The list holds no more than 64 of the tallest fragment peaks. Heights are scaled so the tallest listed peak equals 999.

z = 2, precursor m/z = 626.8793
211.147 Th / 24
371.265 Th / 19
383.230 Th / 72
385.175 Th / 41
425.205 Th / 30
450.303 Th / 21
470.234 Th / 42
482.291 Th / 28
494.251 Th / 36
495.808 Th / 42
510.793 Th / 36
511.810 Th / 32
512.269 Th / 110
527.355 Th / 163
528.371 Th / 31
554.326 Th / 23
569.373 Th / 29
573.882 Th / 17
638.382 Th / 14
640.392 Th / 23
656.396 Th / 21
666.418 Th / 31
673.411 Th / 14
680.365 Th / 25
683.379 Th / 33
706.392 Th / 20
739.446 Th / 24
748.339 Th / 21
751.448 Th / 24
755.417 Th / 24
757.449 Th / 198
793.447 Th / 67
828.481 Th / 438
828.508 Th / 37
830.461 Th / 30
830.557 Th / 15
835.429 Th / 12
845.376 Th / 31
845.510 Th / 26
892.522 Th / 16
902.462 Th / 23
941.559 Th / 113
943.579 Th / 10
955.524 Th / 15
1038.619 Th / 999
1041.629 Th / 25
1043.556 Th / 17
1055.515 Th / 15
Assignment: TLPLATEPALVK
Match confidence: secure
Error: +0.2 ppm | Backbone bonds with an ion: 6 of 11 | From protein: DUF2195 domain-containing protein (BruAb2_0158, Q579T2) | Location: 113-124 | Protein's organism: Brucella abortus | Order not shown by the fragments: T1-L2, P8-K12
Assignments:
* 383.23 = internal PLAT
* 512.27 = internal PLATE
* 527.36 = y5
* 638.38 = y6-18
* 656.40 = y6
* 757.45 = y7
* 828.48 = y8
* 941.56 = y9
* 1038.62 = y10

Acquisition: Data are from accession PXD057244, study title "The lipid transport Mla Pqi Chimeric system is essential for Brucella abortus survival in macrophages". Material from Brucella abortus was analysed. Sample details: material: cell lysate; extract: Strep-tag affinity pull-down of MpcA (MagStrep XT beads). The digestion used trypsin. Which instrument? timsTOF Pro.